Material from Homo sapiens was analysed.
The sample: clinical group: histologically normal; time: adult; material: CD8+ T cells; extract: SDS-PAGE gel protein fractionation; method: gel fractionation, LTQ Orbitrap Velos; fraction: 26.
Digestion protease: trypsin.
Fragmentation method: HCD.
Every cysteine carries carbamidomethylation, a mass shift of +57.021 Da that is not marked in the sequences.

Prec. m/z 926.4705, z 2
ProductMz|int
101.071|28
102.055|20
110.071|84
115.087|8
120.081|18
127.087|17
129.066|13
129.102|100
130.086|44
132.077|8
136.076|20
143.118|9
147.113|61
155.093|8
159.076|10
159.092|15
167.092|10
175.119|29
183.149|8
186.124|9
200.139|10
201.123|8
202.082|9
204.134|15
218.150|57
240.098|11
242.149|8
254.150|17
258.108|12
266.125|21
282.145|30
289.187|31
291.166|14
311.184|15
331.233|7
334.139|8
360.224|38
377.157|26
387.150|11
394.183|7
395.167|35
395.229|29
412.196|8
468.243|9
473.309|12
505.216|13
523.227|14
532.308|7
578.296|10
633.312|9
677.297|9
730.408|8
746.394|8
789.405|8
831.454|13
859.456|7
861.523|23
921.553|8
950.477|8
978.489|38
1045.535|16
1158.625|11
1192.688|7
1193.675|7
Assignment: EQHQK(+43.01)LWEEQLAAAK
Estimated confidence: 99%
Also possible: nothing close
Formula: C81H126N24O26
Mass error: -0.6 ppm
Intensity explained: 61%
Backbone bonds with an ion: 12 of 14
Precursor neutral mass: 1850.926 Da
Residues whose order the peaks leave open: E1-Q2, E9-Q10
Fragment matches: y1 (147.11) | y2 (218.15) | y3 (289.19) | y4 (360.22) | y5 (473.31) | y7 (730.41) | y8 (859.46) | y9 (1045.54) | y10 (1158.63) | b2 (258.11) | b3 (395.17) | b4 (523.23) | y1-H2O (129.10) | y1-NH3 (130.09) | y2-H2O (200.14) | y2-NH3 (201.12) | b2-H2O (240.10) | b3-H2O (377.16) | b4-H2O (505.22) | b5-NH3 (677.30) | b6-H2O (789.41) | a1 (102.06) | int QL (242.15) | int QH (266.13) | int EEQ (387.15) | int QHQ (394.18) | imm(Q) (101.07) | imm(H) (110.07) | imm(W) (159.09)